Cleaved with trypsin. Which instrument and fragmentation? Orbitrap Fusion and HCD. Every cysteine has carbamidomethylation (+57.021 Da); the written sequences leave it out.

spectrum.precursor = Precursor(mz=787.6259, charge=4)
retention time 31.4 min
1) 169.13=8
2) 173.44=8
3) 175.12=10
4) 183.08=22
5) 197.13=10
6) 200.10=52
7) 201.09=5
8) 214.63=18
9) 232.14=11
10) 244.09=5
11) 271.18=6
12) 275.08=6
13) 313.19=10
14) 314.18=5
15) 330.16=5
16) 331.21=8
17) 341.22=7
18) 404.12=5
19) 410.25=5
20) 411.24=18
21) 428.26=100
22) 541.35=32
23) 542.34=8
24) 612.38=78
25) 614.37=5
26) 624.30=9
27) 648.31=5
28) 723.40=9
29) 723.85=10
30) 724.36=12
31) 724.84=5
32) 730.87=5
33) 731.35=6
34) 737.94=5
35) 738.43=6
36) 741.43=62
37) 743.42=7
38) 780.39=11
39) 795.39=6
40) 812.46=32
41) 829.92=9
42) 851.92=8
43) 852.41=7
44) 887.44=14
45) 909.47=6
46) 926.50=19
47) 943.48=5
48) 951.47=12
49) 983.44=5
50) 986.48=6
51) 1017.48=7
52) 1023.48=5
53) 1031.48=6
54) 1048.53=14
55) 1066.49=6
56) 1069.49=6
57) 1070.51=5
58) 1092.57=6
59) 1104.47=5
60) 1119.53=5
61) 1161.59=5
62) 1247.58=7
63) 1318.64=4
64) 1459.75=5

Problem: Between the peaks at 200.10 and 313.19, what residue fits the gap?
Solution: The residue matching the gap of 113.09 is leucine or isoleucine (L/I), residue mass 113.08.

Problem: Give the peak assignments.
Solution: 175.12: y1 +R, 232.14: y2 +G, 331.21: y3 +V, 428.26: y4 +P, 214.63: y4(2+), 541.35: y5 +L, 271.18: y5(2+), 612.38: y6 +A, 741.43: y7 +E, 812.46: y8 +A, 926.50: y9 +N, 200.10: b2 +AQ, 313.19: b3 +L, 1318.64: b11, 723.85: b12(2+) +Q, 780.39: b13(2+) +L, 829.92: b14(2+) +V, 887.44: b15(2+) +D, 951.47: b16(2+) +Q, 1031.48: b17(2+) +C, 314.18: y3-NH3, 410.25: y4-H2O, 411.24: y4-NH3, 723.40: y7-H2O, 909.47: y9-NH3, 1069.49: y10-NH3, 183.08: b2-NH3, 169.13: int(PV-CO), 197.13: int(PV), 201.09: int(AE), 244.09: int(DQ), 275.08: int(CN), 330.16: int(LES), 341.22: int(QLV), 404.12: int(DQC)

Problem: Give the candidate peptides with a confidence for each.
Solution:
- AQLESLIEHCHQLVDQCCNAEALPVGR - 99%

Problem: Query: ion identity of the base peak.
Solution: The peak at m/z 428.26 is the ion y4, which here means the last 4 residues (PVGR), charge 1+.